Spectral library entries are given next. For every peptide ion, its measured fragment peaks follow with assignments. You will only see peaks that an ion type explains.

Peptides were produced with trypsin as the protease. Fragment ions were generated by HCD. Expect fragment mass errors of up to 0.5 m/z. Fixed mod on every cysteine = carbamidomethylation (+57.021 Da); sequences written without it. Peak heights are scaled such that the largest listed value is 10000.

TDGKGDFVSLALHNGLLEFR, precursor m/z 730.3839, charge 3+
157.18 [9239][y1-H2O]  175.06 [2209][y1]  322.16 [2537][y2]
384.16 [5229][b4-H2O]  493.20 [3292][y8^2]  585.20 [2546][y10^2]
685.26 [3880][y12^2]  734.21 [4144][y6]  757.09 [2280][b15^2]
848.40 [10000][y7]  849.28 [4186][y7 isotope]  894.41 [2240][y16^2]
985.49 [6286][y8]  986.53 [2102][y8 isotope]  987.13 [2092][y18^2]
1098.60 [3693][y9]  1169.45 [3538][y10]  1369.67 [2387][y12]
Probability correct: 0.99